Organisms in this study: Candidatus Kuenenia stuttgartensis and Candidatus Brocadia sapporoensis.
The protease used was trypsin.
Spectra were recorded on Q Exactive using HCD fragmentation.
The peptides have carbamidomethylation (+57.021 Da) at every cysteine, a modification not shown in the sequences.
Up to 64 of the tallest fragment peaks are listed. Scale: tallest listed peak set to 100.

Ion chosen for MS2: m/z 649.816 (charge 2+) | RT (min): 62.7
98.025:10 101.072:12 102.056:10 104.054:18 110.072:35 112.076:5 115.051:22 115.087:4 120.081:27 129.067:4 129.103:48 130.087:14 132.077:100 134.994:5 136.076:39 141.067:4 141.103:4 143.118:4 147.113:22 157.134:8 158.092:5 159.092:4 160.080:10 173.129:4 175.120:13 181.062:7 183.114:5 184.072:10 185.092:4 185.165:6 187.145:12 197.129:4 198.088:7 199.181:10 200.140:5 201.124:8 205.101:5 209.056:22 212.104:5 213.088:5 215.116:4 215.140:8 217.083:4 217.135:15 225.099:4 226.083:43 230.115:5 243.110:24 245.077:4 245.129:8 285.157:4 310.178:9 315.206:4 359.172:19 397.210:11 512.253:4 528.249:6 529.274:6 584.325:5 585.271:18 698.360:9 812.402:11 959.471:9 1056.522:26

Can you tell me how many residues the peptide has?
11 residues in total.

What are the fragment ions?
147.113: y1 +K | 310.178: y2 +Y | 397.210: y3 +S | 528.249: y4 +M | 585.271: y5 +G | 698.360: y6 +L | 812.402: y7 +N | 959.471: y8 +F | 1056.522: y9 +P | 243.110: b2 +NQ | 129.103: y1-H2O | 130.087: y1-NH3 | 225.099: b2-H2O | 226.083: b2-NH3 | 215.116: a2 | 285.157: internal-NLG | 359.172: internal-PFN | 101.072: immonium Q | 104.054: immonium M | 120.081: immonium F | 136.076: immonium Y

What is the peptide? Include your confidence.
NQPFNLGMSYK [high, 99%]

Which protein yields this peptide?
Type-1 blue copper-containing cupredoxin (KsCSTR_49510, Q1PVE2, Kuenenia stuttgartiensis), residues 150 to 160.

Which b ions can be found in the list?
b2.

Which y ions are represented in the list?
y1, y2, y3, y4, y5, y6, y7, y8 and y9.

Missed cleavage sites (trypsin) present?
Zero.